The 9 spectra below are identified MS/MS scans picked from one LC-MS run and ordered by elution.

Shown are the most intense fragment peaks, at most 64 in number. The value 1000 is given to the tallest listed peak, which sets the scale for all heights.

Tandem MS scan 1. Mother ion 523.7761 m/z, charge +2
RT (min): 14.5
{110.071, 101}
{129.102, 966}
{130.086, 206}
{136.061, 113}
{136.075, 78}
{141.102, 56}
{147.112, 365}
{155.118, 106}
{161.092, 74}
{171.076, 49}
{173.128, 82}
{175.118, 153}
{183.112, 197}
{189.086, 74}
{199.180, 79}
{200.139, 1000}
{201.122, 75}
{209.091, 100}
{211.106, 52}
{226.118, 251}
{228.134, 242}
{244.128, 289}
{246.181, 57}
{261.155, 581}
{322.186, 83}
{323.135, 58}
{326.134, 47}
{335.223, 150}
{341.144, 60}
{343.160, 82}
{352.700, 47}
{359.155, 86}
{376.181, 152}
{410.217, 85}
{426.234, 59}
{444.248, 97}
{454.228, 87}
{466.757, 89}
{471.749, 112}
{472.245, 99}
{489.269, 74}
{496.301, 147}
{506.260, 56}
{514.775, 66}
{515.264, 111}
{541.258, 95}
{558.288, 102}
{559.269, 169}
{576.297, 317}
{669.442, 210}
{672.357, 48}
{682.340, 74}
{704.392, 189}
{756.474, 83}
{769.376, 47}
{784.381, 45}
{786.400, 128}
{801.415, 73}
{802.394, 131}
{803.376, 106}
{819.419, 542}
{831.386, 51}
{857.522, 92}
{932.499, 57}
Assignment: NLDKSIDNK (prob. 99%)
Precursor error: -2.6 ppm
Stretches of unproven order: none
Assigned peaks: 129.102 [y1-H2O+], 130.086 [y1-NH3+], 147.112 [y1+], 173.128 [internal-SI-CO], 183.112 [internal-SI-H2O], 200.139 [a2+], 201.122 [internal-SI], 211.106 [b2-NH3+], 228.134 [b2+], 244.128 [y2-NH3+], 261.155 [y2+], 326.134 [b3-NH3+], 343.160 [b3+], 352.700 [y6++], 359.155 [y3-NH3+], 376.181 [y3+], 410.217 [y7++], 444.248 [internal-LDKS], 454.228 [b4-NH3+], 466.757 [y8++], 489.269 [y4+], 514.775 [precursor-H2O++], 515.264 [precursor-NH3++], 541.258 [b5-NH3+], 558.288 [b5+], 559.269 [y5-NH3+], 576.297 [y5+], 704.392 [y6+], 769.376 [b7-NH3+], 786.400 [b7+], 801.415 [y7-H2O+], 802.394 [y7-NH3+], 819.419 [y7+], 932.499 [y8+]

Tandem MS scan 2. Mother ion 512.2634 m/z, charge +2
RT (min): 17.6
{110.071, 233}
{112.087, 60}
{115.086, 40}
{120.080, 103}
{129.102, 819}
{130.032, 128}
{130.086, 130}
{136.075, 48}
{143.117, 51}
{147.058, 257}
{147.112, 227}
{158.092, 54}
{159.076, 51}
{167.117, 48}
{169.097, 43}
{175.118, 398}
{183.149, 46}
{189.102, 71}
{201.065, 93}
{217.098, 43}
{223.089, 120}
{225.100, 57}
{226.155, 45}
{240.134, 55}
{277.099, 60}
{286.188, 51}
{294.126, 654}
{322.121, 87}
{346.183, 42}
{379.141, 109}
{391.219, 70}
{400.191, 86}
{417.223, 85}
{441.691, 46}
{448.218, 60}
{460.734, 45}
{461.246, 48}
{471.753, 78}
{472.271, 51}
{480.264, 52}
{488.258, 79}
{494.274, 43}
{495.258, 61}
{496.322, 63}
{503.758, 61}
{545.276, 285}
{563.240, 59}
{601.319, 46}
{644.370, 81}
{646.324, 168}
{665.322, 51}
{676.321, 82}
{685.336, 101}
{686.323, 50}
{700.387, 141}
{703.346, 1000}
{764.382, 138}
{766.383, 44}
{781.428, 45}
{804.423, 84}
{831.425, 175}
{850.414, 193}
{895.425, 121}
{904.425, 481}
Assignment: KMVEM[Oxidation]LEK (prob. 90%)
Precursor error: -1.7 ppm
Stretches of unproven order: M5-E7
Assigned peaks: 129.102 [y1-H2O+], 130.086 [y1-NH3+], 147.112 [y1+], 448.218 [y7++], 480.264 [precursor-CH4SO++], 488.258 [b4+], 503.758 [precursor-NH3++], 601.319 [y5-CH4SO+], 665.322 [y5+], 700.387 [y6-CH4SO+], 764.382 [y6+], 831.425 [y7-CH4SO+], 895.425 [y7+]

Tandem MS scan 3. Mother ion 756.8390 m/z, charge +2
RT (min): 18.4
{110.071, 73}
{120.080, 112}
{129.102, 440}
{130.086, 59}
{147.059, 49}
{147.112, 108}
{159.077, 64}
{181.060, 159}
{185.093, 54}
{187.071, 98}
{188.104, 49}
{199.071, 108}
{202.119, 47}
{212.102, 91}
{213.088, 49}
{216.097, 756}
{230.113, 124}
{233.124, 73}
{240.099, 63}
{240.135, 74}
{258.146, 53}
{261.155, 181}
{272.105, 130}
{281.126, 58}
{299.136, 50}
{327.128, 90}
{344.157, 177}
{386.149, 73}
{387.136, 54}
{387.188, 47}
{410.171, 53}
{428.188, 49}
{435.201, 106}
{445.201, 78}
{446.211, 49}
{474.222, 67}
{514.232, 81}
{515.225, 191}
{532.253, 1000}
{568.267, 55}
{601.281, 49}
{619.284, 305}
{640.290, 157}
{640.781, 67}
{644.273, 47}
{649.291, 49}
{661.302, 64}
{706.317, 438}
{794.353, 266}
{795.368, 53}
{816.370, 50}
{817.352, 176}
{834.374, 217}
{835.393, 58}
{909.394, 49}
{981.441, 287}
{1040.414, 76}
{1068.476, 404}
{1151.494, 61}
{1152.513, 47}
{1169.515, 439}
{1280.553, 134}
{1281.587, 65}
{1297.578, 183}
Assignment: SQQTSFQSSPC[+71.0371]NK (prob. 90%)
Assigned peaks: 120.080 [immonium F], 129.102 [y1-H2O+], 130.086 [y1-NH3+], 147.112 [y1+], 185.093 [internal-SP], 188.104 [a2+], 199.071 [b2-NH3+], 202.119 [internal-QT-CO], 212.102 [internal-QT-H2O], 216.097 [b2+], 230.113 [internal-QT], 261.155 [y2+], 272.105 [internal-PC[+71.0371]], 327.128 [b3-NH3+], 344.157 [b3+], 386.149 [internal-PC[+71.0371]N], 435.201 [y3+], 445.201 [b4+], 515.225 [y4-NH3+], 532.253 [y4+], 619.284 [y5+], 640.290 [y11-H2O++], 640.781 [y11-NH3++], 649.291 [y11++], 706.317 [y6+], 816.370 [y7-H2O+], 817.352 [y7-NH3+], 834.374 [y7+], 1068.476 [y9+], 1169.515 [y10+], 1280.553 [y11-NH3+], 1297.578 [y11+]

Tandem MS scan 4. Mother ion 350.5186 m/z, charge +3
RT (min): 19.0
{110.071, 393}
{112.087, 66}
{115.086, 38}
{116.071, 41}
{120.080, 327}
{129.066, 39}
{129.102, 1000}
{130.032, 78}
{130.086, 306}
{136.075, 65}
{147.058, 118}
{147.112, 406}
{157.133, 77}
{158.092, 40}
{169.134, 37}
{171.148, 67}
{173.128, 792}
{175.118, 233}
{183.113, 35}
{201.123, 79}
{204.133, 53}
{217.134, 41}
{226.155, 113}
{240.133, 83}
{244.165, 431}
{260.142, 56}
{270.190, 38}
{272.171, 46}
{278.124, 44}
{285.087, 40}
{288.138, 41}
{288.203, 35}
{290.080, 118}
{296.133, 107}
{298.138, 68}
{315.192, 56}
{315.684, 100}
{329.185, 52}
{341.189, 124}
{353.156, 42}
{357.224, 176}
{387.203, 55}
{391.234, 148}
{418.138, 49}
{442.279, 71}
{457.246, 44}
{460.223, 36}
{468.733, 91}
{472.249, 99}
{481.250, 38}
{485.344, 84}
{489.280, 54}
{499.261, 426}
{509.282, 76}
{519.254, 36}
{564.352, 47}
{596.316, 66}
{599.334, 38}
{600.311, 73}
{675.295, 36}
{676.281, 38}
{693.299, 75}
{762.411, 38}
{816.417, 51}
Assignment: LC[+71.0371]DQKFPK (prob. 90%)
Assigned peaks: 120.080 [immonium F], 129.102 [y1-H2O+], 130.086 [y1-NH3+], 147.112 [y1+], 226.155 [y2-H2O+], 244.165 [y2+], 260.142 [a2+], 288.138 [b2+], 315.684 [y5-NH3++], 391.234 [y3+], 418.138 [internal-C[+71.0371]DQ], 460.223 [y7-NH3++], 468.733 [y7++], 519.254 [internal-DQKF], 762.411 [y6+]

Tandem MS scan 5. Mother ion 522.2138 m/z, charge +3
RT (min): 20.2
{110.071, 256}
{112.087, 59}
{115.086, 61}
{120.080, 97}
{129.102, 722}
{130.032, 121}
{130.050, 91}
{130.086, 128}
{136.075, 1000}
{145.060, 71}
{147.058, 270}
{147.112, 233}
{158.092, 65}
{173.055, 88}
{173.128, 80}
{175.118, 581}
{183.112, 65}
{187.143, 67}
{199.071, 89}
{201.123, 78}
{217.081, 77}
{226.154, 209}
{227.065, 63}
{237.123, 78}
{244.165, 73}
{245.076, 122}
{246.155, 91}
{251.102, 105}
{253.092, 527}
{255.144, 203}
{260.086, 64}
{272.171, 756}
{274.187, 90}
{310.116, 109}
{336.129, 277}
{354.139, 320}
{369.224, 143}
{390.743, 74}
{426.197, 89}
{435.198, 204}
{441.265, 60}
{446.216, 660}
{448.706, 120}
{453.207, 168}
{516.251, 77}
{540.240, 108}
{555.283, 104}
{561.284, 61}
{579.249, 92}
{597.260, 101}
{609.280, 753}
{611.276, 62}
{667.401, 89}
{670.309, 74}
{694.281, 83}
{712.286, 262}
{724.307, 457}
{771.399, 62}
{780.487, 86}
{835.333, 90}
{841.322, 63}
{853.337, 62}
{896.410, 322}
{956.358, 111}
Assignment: DHTVSGDEDYC[+71.0371]PR (prob. 90%)
Assigned peaks: 110.071 [immonium H], 112.087 [immonium R-NH3], 136.075 [immonium Y], 145.060 [internal-SG], 158.092 [y1-NH3+], 173.055 [internal-GD], 173.128 [internal-TV-CO], 175.118 [y1+], 183.112 [internal-TV-H2O], 201.123 [internal-TV], 217.081 [internal-DE-CO], 227.065 [internal-DE-H2O], 245.076 [internal-DE], 253.092 [b2+], 255.144 [y2-NH3+], 260.086 [internal-SGD], 272.171 [y2+], 336.129 [b3-H2O+], 354.139 [b3+], 435.198 [b4-H2O+], 446.216 [y3+], 453.207 [b4+], 540.240 [b5+], 579.249 [b6-H2O+], 597.260 [b6+], 609.280 [y4+], 694.281 [b7-H2O+], 712.286 [b7+], 724.307 [y5+], 835.333 [y6-H2O+], 841.322 [b8+], 956.358 [b9+]
Probable second peptide in the scan: QSEVPKPEDGEPPR (3+, m/z 522.26): 369.224 [y3+], 555.283 [y5+], 670.309 [y6+], 896.410 [y8+]

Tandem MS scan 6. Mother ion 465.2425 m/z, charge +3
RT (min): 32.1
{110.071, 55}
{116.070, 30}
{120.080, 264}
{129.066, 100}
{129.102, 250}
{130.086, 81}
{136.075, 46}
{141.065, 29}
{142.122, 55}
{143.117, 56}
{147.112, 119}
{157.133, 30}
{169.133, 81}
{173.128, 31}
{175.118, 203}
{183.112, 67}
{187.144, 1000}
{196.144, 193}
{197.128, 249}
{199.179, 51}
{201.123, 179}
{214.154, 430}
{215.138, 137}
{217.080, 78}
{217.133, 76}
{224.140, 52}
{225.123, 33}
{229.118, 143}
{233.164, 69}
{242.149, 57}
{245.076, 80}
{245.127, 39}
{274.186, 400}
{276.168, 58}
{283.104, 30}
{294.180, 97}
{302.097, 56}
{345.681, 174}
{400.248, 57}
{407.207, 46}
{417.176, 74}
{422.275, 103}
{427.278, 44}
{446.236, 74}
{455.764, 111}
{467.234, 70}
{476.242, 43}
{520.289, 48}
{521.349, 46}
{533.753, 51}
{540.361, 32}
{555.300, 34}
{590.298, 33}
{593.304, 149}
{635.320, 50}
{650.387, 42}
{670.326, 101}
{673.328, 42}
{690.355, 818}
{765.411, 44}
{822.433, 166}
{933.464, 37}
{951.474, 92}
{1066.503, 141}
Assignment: TILDEGDEVKFK (prob. 99%)
Precursor error: -5.7 ppm
Stretches of unproven order: T1-I2, E8-V9
Assigned peaks: 120.080 [immonium F], 129.102 [y1-H2O+], 130.086 [y1-NH3+], 147.112 [y1+], 187.144 [a2+], 197.128 [b2-H2O+], 215.138 [b2+], 276.168 [y2-H2O+], 294.180 [y2+], 302.097 [internal-DEG], 422.275 [y3+], 467.234 [y8-H2O++], 476.242 [y8++], 533.753 [y9++], 590.298 [y10++], 650.387 [y5+], 765.411 [y6+], 822.433 [y7+], 933.464 [y8-H2O+], 951.474 [y8+], 1066.503 [y9+]

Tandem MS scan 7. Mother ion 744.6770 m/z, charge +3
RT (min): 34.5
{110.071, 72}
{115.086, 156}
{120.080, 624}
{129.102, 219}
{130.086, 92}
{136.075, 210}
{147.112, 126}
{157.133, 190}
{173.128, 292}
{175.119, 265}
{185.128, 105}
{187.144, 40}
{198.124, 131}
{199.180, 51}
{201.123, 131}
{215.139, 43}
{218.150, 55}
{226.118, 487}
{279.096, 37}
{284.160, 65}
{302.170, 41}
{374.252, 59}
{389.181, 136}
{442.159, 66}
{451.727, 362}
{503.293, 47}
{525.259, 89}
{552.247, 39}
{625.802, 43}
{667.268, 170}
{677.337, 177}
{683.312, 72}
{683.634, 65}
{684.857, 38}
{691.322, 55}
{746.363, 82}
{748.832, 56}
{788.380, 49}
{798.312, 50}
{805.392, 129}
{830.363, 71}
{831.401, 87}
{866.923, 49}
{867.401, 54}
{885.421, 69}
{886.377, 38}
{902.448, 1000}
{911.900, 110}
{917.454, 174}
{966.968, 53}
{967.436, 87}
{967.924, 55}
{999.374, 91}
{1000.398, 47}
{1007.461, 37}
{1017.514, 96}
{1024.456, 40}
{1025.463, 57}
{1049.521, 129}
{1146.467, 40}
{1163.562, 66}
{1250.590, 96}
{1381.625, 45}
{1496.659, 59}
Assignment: IAPQYYDMSNFPQC[+71.0371]EAKR (prob. 90%)
Assigned peaks: 120.080 [immonium F], 136.075 [immonium Y], 157.133 [a2+], 175.119 [y1+], 185.128 [b2+], 198.124 [internal-PQ-CO], 226.118 [internal-PQ], 279.096 [internal-YD], 374.252 [y3+], 389.181 [internal-PQY], 442.159 [internal-YYD], 451.727 [y7++], 503.293 [y4+], 525.259 [y8++], 552.247 [internal-PQYY], 625.802 [y10++], 667.268 [internal-PQYYD], 677.337 [y5+], 691.322 [y11++], 748.832 [y12++], 788.380 [y6-NH3+], 798.312 [internal-PQYYDM], 805.392 [y6+], 830.363 [y13++], 885.421 [y7-NH3+], 902.448 [y7+], 911.900 [y14++], 1024.456 [y16++], 1049.521 [y8+], 1163.562 [y9+], 1250.590 [y10+], 1381.625 [y11+], 1496.659 [y12+]

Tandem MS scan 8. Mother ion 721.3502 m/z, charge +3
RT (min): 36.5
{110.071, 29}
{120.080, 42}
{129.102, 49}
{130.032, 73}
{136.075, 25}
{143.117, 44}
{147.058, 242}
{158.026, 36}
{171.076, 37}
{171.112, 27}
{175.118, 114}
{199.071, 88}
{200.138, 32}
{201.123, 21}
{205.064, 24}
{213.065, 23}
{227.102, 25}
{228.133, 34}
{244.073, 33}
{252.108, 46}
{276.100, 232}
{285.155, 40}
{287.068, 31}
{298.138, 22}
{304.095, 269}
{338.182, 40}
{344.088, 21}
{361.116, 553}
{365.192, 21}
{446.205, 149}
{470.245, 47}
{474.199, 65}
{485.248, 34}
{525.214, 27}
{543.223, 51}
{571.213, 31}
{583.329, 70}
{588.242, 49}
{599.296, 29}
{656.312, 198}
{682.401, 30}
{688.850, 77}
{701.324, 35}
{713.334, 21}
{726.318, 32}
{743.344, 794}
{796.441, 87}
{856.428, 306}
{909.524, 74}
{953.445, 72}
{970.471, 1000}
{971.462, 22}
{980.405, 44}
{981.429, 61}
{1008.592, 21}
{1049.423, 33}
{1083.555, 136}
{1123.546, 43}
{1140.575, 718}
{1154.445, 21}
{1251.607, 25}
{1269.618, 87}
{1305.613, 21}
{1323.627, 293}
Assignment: NHIENQDEC[+71.0371]VLNVISHAR (prob. 90%)
Assigned peaks: 110.071 [immonium H], 175.118 [y1+], 252.108 [b2+], 365.192 [b3+], 470.245 [y4+], 583.329 [y5+], 682.401 [y6+], 796.441 [y7+], 909.524 [y8+], 980.405 [b8+], 1008.592 [y9+], 1154.445 [b9+]

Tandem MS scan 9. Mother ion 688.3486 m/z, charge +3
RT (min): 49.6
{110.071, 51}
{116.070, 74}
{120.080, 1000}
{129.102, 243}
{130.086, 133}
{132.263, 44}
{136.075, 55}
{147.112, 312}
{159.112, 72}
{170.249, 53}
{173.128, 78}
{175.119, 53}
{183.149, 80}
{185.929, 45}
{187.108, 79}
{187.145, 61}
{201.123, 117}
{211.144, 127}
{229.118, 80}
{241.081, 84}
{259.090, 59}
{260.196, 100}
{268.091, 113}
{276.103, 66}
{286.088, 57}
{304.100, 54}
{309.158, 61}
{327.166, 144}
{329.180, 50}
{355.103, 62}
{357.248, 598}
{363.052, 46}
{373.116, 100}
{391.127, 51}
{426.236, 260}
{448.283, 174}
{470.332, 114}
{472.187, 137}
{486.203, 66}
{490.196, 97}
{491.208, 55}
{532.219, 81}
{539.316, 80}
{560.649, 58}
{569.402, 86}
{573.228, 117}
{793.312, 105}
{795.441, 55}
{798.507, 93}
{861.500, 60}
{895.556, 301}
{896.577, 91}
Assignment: EC[+71.0371]SVTSDLDFPTQVIPLK (prob. 90%)
Assigned peaks: 120.080 [immonium F], 129.102 [y1-H2O+], 130.086 [y1-NH3+], 147.112 [y1+], 159.112 [internal-SV-CO], 173.128 [internal-VT-CO], 183.149 [internal-IP-CO], 187.108 [internal-SV], 201.123 [internal-VT], 211.144 [internal-IP], 229.118 [internal-DL], 260.196 [y2+], 276.103 [a2+], 286.088 [b2-H2O+], 327.166 [internal-PTQ], 329.180 [internal-TQV], 357.248 [y3+], 373.116 [b3-H2O+], 391.127 [b3+], 426.236 [internal-PTQV], 448.283 [y8++], 470.332 [y4+], 472.187 [b4-H2O+], 490.196 [b4+], 491.208 [internal-DLDF], 539.316 [internal-PTQVI], 569.402 [y5+], 573.228 [b5-H2O+], 798.507 [y7+], 895.556 [y8+]

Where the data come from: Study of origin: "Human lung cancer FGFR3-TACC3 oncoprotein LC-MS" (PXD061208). Taxon: Homo sapiens. The proteins were cleaved with trypsin. Spectra were acquired by HCD fragmentation; the instrument was Orbitrap Exploris 480.